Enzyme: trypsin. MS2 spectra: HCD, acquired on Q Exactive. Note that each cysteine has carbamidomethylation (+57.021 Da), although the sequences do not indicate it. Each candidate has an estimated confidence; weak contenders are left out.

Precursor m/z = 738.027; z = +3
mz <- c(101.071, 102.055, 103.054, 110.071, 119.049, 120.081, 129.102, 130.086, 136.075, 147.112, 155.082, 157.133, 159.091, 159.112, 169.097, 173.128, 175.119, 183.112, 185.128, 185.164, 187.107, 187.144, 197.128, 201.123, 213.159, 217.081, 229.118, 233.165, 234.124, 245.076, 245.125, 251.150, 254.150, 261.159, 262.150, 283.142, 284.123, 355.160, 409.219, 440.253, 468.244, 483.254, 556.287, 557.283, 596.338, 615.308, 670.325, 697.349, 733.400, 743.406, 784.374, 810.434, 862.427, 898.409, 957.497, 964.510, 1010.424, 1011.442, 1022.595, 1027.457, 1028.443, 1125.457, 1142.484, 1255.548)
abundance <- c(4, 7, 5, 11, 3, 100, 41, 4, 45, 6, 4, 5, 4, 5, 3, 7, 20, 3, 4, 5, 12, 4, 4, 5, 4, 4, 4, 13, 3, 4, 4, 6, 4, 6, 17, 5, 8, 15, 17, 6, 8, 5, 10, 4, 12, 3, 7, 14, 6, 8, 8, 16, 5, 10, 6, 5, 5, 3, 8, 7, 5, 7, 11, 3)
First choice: DVKPGEAIFIDENNNFFSR
Match probability: 0.99
Monoisotopic mass: 2211.0596 Da
Share of listed intensity explained: 61%
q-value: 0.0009
Precursor neutral mass: 2211.059 Da
Order taken from the database: D1-P4, G5-A7
Fragment ions: {"y1": 175.119, "y2": 262.150, "y3": 409.219, "y4": 556.287, "y5": 670.325, "y6": 784.374, "y7": 898.409, "y8": 1027.457, "y9": 1142.484, "b4": 440.253, "b7": 697.349, "b8": 810.434, "b9": 957.497, "y2-17": 245.125, "y8-17": 1010.424, "y9-17": 1125.457, "a2": 187.107, "internal PG": 155.082, "internal AI-28": 157.133, "internal AI": 185.128, "internal ID-28": 201.123, "internal DE-28": 217.081, "internal ID": 229.118, "internal IF-28": 233.165, "internal DE": 245.076, "internal IF": 261.159, "internal PGE": 284.123, "internal PGEA": 355.160, "internal PGEAI": 468.244, "internal PGEAIF": 615.308, "imm E": 102.055, "imm F": 120.081}